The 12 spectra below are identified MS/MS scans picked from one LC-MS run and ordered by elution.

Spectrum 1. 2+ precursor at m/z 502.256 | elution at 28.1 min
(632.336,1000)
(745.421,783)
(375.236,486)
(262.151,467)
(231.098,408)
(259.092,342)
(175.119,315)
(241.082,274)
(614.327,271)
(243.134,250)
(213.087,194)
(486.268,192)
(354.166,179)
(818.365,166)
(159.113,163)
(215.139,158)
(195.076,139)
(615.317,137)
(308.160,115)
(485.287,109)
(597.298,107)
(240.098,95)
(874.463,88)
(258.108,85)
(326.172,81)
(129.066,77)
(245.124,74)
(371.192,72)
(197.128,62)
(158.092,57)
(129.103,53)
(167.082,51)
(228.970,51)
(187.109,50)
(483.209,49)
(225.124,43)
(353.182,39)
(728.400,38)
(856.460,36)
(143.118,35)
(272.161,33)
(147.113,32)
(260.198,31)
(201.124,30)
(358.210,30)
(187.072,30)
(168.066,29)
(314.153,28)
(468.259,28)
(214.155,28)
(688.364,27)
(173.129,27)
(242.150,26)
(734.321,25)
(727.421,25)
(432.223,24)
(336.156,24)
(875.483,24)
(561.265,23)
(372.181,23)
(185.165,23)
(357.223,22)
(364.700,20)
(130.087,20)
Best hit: EELEQLSR
Assignment confidence: 99%
Molecular formula: C41H70N12O17 | Calculated monoisotopic mass: 1002.4982 Da | Bonds covered: 6 of 7
Marked peaks: 175.119 is y1; 262.151 is y2; 375.236 is y3; 632.336 is y5; 745.421 is y6; 874.463 is y7; 259.092 is b2; 372.181 is b3; 158.092 is y1-NH3; 245.124 is y2-NH3; 357.223 is y3-H2O; 358.210 is y3-NH3; 485.287 is y4-H2O; 486.268 is y4-NH3; 614.327 is y5-H2O; 615.317 is y5-NH3; 308.160 is y5-NH3 2+; 728.400 is y6-NH3; 364.700 is y6-NH3 2+; 856.460 is y7-H2O; 241.082 is b2-H2O; 354.166 is b3-H2O; 483.209 is b4-H2O; 231.098 is a2; 173.129 is internal LS-CO; 201.124 is internal LS; 214.155 is internal QL-CO; 215.139 is internal EL-CO; 225.124 is internal EL-H2O; 240.098 is internal EQ-H2O; 242.150 is internal QL; 243.134 is internal EL; 258.108 is internal EQ; 353.182 is internal LEQ-H2O; 371.192 is internal LEQ

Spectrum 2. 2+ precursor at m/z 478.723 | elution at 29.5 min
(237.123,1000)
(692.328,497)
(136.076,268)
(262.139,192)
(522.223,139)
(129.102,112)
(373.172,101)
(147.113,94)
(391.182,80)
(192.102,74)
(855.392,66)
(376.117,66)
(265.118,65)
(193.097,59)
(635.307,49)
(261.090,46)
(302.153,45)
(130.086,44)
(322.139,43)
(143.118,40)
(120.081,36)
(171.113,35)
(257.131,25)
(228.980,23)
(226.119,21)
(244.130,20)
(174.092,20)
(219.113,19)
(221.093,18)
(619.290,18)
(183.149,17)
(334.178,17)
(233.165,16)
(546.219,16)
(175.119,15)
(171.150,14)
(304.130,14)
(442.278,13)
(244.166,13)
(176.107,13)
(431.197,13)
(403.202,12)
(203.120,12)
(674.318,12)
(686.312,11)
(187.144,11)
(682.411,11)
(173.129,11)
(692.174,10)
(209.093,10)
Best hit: TYGLMEDK
Assignment confidence: 99%
Molecular formula: C41H65N9O15S | Calculated monoisotopic mass: 955.4321 Da | Bonds covered: 7 of 7
Marked peaks: 147.113 is y1; 262.139 is y2; 391.182 is y3; 522.223 is y4; 635.307 is y5; 692.328 is y6; 855.392 is y7; 265.118 is b2; 322.139 is b3; 129.102 is y1-H2O; 130.086 is y1-NH3; 244.130 is y2-H2O; 373.172 is y3-H2O; 674.318 is y6-H2O; 304.130 is b3-H2O; 237.123 is a2; 143.118 is internal GL-CO; 171.113 is internal GL; 193.097 is internal YG-CO; 221.093 is internal YG; 261.090 is internal ME; 302.153 is internal GLM; 334.178 is internal YGL; 376.117 is internal MED; 431.197 is internal GLME; 136.076 is Y immonium

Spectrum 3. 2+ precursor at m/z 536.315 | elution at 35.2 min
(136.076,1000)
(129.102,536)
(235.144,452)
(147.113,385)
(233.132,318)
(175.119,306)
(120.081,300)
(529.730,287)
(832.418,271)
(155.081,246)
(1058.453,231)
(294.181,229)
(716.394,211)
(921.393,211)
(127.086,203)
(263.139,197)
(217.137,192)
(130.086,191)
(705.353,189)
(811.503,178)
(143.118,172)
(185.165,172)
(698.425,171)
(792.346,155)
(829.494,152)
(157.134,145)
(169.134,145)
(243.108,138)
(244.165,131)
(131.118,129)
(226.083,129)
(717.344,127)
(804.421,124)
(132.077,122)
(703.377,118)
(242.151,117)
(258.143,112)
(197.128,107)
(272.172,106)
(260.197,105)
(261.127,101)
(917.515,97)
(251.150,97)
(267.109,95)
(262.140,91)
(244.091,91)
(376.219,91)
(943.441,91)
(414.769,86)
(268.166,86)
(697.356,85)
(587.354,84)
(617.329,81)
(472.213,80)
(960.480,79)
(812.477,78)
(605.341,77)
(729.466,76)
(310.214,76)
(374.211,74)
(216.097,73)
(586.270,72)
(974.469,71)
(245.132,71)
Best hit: M[+15.9949]LISLTHLK
Assignment confidence: 90%
Molecular formula: C48H86N12O13S | Calculated monoisotopic mass: 1070.6158 Da | Bonds covered: 4 of 8
Marked peaks: 147.113 is y1; 260.197 is y2; 698.425 is y6; 811.503 is y7; 261.127 is b2; 374.211 is b3; 129.102 is y1-H2O; 130.086 is y1-NH3; 197.128 is b2-CH4SO; 310.214 is b3-CH4SO; 233.132 is a2

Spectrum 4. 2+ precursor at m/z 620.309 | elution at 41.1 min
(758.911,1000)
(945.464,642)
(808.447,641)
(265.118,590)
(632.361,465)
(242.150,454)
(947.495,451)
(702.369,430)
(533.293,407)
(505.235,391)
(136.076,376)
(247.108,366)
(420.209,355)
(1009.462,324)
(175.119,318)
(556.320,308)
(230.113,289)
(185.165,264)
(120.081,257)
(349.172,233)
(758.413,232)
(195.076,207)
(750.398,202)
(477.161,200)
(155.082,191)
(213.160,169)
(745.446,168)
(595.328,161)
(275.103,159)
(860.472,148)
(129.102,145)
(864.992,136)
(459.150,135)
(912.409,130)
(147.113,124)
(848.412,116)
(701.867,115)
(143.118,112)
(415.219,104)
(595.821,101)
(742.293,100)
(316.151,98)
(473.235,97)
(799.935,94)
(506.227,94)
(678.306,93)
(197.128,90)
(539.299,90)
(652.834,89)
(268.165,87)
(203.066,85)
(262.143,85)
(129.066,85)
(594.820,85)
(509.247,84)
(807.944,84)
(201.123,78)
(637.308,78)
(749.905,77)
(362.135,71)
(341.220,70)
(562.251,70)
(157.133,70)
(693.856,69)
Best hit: EYSDIVLASDK
Assignment confidence: 99%
Molecular formula: C54H86N12O21 | Calculated monoisotopic mass: 1238.6030 Da | Bonds covered: 8 of 10
Marked peaks: 147.113 is y1; 262.143 is y2; 349.172 is y3; 420.209 is y4; 533.293 is y5; 632.361 is y6; 745.446 is y7; 860.472 is y8; 129.102 is y1-H2O; 275.103 is b2-H2O; 362.135 is b3-H2O; 477.161 is b4-H2O; 265.118 is a2; 316.151 is internal SDI; 415.219 is internal SDIV; 136.076 is Y immonium

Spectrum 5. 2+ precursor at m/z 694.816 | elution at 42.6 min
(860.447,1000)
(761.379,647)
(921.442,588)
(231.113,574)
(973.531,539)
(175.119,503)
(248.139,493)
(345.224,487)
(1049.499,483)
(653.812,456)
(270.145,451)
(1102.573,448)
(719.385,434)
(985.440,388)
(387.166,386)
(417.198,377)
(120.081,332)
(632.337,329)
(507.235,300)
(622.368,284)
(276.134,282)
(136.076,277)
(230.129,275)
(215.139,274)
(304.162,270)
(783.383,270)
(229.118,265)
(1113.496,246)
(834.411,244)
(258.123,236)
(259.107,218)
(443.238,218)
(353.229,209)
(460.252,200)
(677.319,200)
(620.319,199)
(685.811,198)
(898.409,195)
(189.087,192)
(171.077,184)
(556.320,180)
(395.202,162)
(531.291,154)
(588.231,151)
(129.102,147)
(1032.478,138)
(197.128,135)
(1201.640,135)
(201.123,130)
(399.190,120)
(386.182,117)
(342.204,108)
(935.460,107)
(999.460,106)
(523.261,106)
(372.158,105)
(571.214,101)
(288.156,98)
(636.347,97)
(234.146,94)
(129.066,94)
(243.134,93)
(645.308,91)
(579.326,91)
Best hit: EIM[+15.9949]DTM[+15.9949]LQGYR
Assignment confidence: 90%
Molecular formula: C57H93N15O21S2 | Calculated monoisotopic mass: 1387.6112 Da | Bonds covered: 7 of 10
Marked peaks: 175.119 is y1; 395.202 is y3; 523.261 is y4; 636.347 is y5; 783.383 is y6; 999.460 is y8; 243.134 is b2; 719.385 is y6-CH4SO; 935.460 is y8-CH4SO; 372.158 is b3-H2O; 588.231 is b5-H2O; 215.139 is a2; 685.811 is precursor-H2O 2+; 136.076 is Y immonium

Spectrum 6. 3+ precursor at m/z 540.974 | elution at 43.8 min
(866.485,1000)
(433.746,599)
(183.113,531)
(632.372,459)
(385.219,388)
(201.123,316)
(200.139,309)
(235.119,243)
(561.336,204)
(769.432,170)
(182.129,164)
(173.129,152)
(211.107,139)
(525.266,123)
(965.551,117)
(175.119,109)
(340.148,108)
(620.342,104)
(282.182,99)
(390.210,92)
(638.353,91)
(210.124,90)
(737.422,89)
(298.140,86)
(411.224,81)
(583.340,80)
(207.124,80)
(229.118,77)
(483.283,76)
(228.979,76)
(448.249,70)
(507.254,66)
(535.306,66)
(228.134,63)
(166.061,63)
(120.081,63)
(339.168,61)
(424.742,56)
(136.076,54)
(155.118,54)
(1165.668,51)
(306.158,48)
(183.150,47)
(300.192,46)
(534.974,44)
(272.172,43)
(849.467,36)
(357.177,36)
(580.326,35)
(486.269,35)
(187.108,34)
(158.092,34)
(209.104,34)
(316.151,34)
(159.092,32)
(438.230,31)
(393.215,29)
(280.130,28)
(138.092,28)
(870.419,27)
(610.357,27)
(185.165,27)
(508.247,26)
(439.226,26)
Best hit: QVEVSIVPHAISSVR
Assignment confidence: 99%
Molecular formula: C71H121N21O22 | Calculated monoisotopic mass: 1619.8995 Da | Bonds covered: 10 of 14
Marked peaks: 175.119 is y1; 448.249 is y4; 561.336 is y5; 632.372 is y6; 769.432 is y7; 385.219 is y7 2+; 866.485 is y8; 433.746 is y8 2+; 965.551 is y9; 483.283 is y9 2+; 1165.668 is y11; 583.340 is y11 2+; 228.134 is b2; 357.177 is b3; 158.092 is y1-NH3; 424.742 is y8-H2O 2+; 210.124 is b2-H2O; 211.107 is b2-NH3; 339.168 is b3-H2O; 340.148 is b3-NH3; 525.266 is b5-H2O; 638.353 is b6-H2O; 737.422 is b7-H2O; 486.269 is b9-H2O 2+; 200.139 is a2; 534.974 is precursor-H2O 3+; 173.129 is internal SI-CO; 183.113 is internal SI-H2O; 187.108 is internal VS; 201.123 is internal SI; 207.124 is internal PH-CO; 209.104 is internal HA; 229.118 is internal VE; 235.119 is internal PH; 282.182 is internal VSI-H2O; 298.140 is internal EVS-H2O; 300.192 is internal VSI; 306.158 is internal PHA; 316.151 is internal EVS; 535.306 is precursor-H2O 3+ iso1

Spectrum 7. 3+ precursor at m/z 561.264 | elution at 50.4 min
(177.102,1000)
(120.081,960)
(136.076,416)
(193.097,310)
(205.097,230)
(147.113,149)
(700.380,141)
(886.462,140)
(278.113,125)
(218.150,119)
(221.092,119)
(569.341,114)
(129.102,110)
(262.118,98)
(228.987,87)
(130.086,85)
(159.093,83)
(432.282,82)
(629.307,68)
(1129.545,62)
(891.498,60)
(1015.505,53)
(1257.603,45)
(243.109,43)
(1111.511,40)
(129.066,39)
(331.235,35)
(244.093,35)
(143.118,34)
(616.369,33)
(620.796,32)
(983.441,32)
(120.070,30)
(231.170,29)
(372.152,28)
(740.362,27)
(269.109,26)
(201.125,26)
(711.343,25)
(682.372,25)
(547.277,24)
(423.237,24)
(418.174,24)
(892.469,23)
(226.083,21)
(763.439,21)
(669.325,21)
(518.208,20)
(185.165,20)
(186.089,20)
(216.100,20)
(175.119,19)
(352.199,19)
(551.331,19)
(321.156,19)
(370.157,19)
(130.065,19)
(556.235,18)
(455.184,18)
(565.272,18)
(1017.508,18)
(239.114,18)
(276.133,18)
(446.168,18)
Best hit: GFGYGANEWMHTLAK
Assignment confidence: 99%
Molecular formula: C77H108N20O21S | Calculated monoisotopic mass: 1680.7719 Da | Bonds covered: 12 of 14
Marked peaks: 147.113 is y1; 218.150 is y2; 331.235 is y3; 432.282 is y4; 569.341 is y5; 700.380 is y6; 886.462 is y7; 1015.505 is y8; 1129.545 is y9; 565.272 is y9 2+; 1257.603 is y11; 629.307 is y11 2+; 205.097 is b2; 262.118 is b3; 129.102 is y1-H2O; 130.086 is y1-NH3; 201.125 is y2-NH3; 551.331 is y5-H2O; 682.372 is y6-H2O; 620.796 is y11-NH3 2+; 177.102 is a2; 129.066 is internal GA; 186.089 is internal AN; 193.097 is internal GY-CO; 216.100 is internal NE-CO; 221.092 is internal GY; 226.083 is internal NE-H2O; 239.114 is internal HT; 243.109 is internal GAN; 244.093 is internal NE; 269.109 is internal MH; 278.113 is internal GYG; 352.199 is internal HTL; 370.157 is internal MHT; 372.152 is internal GANE; 423.237 is internal HTLA; 455.184 is internal WMH; 556.235 is internal WMHT; 120.081 is F immonium; 136.076 is Y immonium; 159.093 is W immonium

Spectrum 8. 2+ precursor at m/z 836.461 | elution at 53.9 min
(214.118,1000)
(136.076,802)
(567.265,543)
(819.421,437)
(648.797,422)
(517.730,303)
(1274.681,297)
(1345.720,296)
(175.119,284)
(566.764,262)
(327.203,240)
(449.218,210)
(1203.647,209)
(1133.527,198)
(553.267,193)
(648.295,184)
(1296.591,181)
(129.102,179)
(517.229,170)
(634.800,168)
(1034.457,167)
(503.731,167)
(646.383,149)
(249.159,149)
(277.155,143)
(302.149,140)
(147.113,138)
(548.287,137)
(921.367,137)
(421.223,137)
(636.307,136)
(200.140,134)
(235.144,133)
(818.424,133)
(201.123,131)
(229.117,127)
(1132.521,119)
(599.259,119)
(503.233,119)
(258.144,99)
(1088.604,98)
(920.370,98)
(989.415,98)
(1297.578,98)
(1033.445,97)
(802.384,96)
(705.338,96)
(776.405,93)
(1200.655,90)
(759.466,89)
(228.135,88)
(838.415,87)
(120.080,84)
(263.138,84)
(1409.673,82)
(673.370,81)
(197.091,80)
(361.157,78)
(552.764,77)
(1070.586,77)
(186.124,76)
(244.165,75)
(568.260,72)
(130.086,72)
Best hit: VNIAADSELIKEIEK
Assignment confidence: 99%
Molecular formula: C73H126N18O26 | Calculated monoisotopic mass: 1670.9091 Da | Bonds covered: 7 of 14
Marked peaks: 147.113 is y1; 646.383 is y5; 759.466 is y6; 1203.647 is y10; 1274.681 is y11; 1345.720 is y12; 673.370 is y12 2+; 214.118 is b2; 327.203 is b3; 129.102 is y1-H2O; 130.086 is y1-NH3; 258.144 is y2-H2O; 197.091 is b2-NH3; 186.124 is a2

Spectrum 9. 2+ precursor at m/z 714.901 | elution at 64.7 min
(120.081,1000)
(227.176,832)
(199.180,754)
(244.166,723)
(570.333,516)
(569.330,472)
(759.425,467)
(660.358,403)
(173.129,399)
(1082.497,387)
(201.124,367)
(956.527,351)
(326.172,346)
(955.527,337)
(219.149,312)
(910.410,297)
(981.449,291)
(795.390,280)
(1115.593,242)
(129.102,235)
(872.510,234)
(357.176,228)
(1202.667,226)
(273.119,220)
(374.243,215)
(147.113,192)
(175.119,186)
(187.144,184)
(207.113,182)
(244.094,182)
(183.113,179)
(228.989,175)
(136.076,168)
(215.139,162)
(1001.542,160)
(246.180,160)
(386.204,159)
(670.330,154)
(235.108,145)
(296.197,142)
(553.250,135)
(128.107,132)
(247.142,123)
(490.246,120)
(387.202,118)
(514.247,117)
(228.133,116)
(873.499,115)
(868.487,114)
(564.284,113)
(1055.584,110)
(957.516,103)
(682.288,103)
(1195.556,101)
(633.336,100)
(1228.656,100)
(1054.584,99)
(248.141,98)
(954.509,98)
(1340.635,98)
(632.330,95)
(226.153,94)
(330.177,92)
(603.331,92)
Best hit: VTLNEIVGLEDVK
Assignment confidence: 99%
Molecular formula: C63H109N15O22 | Calculated monoisotopic mass: 1427.7872 Da | Bonds covered: 10 of 12
Marked peaks: 147.113 is y1; 246.180 is y2; 490.246 is y4; 603.331 is y5; 660.358 is y6; 759.425 is y7; 872.510 is y8; 1001.542 is y9; 1115.593 is y10; 1228.656 is y11; 201.124 is b2; 129.102 is y1-H2O; 183.113 is b2-H2O; 296.197 is b3-H2O; 173.129 is a2; 357.176 is internal LNE

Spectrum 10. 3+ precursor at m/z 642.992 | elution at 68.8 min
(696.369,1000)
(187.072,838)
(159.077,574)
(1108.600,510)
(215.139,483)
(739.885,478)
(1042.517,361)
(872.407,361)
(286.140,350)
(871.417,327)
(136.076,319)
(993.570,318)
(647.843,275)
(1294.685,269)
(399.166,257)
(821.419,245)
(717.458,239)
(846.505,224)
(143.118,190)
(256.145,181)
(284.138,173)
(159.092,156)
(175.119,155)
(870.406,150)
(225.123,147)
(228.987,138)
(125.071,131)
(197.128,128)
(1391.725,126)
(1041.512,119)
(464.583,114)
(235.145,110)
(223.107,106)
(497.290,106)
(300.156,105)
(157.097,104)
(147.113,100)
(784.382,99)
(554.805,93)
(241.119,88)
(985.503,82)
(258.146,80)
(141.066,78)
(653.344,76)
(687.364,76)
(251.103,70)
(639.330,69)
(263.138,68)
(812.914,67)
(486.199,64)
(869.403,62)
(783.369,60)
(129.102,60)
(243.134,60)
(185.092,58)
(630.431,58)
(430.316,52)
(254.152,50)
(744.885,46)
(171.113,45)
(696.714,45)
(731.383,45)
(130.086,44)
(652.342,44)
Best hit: DAVYSPWEYESALKLR
Assignment confidence: 90%
Molecular formula: C89H131N21O27 | Calculated monoisotopic mass: 1925.9523 Da | Bonds covered: 7 of 15
Marked peaks: 175.119 is y1; 1108.600 is y9; 554.805 is y9 2+; 1294.685 is y10; 647.843 is y10 2+; 1391.725 is y11; 696.369 is y11 2+; 739.885 is y12 2+; 821.419 is y13 2+; 187.072 is b2; 286.140 is b3; 639.330 is y10-NH3 2+; 687.364 is y11-H2O 2+; 159.077 is a2; 258.146 is a3; 143.118 is internal AV-CO; 157.097 is internal SP-CO; 171.113 is internal AV; 185.092 is internal SP; 223.107 is internal YS-CO; 235.145 is internal VY-CO; 251.103 is internal YS; 256.145 is internal PW-CO; 263.138 is internal VY; 284.138 is internal PW; 136.076 is Y immonium; 159.092 is W immonium

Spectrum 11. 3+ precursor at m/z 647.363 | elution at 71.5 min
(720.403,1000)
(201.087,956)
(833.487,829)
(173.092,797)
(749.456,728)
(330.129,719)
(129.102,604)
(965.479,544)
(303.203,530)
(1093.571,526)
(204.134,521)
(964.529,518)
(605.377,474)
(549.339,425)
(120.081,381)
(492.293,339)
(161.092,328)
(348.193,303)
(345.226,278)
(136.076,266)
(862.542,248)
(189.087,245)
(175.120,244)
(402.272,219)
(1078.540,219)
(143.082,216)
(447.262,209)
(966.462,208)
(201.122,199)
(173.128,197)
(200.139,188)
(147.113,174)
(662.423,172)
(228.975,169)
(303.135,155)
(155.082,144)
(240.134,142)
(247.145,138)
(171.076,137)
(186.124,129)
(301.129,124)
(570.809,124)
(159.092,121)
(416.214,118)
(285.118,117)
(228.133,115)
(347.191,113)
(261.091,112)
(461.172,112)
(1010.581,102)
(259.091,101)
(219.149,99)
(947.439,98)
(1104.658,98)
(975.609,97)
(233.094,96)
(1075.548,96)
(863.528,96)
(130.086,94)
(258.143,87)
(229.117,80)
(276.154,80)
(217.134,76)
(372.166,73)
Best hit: STNLYEKELISIFVVGK
Assignment confidence: 99%
Molecular formula: C90H146N20O27 | Calculated monoisotopic mass: 1939.0666 Da | Bonds covered: 11 of 16
Marked peaks: 147.113 is y1; 204.134 is y2; 303.203 is y3; 402.272 is y4; 549.339 is y5; 662.423 is y6; 749.456 is y7; 862.542 is y8; 1104.658 is y10; 189.087 is b2; 416.214 is b4; 1078.540 is b9; 129.102 is y1-H2O; 130.086 is y1-NH3; 186.124 is y2-H2O; 171.076 is b2-H2O; 285.118 is b3-H2O; 947.439 is b8-H2O; 161.092 is a2; 348.193 is internal SIF; 447.262 is internal SIFV; 120.081 is F immonium; 136.076 is Y immonium

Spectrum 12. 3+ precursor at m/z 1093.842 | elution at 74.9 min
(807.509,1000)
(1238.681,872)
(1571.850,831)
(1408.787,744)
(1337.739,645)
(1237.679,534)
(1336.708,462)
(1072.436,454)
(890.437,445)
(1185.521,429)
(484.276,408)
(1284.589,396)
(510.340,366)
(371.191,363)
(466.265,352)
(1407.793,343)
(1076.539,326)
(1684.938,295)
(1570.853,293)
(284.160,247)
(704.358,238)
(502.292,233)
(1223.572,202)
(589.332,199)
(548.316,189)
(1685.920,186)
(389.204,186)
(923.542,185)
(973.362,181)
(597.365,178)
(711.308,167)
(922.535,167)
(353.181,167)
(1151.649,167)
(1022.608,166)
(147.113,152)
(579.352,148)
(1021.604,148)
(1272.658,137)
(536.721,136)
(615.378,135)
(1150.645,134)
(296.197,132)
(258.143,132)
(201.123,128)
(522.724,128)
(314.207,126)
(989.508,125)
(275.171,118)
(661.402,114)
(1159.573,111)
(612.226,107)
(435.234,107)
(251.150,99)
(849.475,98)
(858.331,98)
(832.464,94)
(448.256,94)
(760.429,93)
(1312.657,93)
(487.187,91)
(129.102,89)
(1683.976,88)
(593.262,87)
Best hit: DGSSHQVM[+15.9949]DVLVGDETGSILM[+15.9949]SVWDSNIQK
Assignment confidence: 99%
Molecular formula: C137H219N37O52S2 | Calculated monoisotopic mass: 3278.5071 Da | Bonds covered: 15 of 29
Marked peaks: 147.113 is y1; 275.171 is y2; 502.292 is y4; 589.332 is y5; 704.358 is y6; 890.437 is y7; 989.508 is y8; 1076.539 is y9; 1223.572 is y10; 711.308 is b7; 858.331 is b8; 973.362 is b9; 487.187 is b9 2+; 1072.436 is b10; 536.721 is b10 2+; 1185.521 is b11; 593.262 is b11 2+; 1284.589 is b12; 129.102 is y1-H2O; 258.143 is y2-NH3; 1159.573 is y10-CH4SO; 1272.658 is y11-CH4SO; 296.197 is internal SIL-H2O; 314.207 is internal SIL

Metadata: The proteins were cleaved with trypsin. How were the spectra acquired? On Orbitrap Exploris 480, using HCD.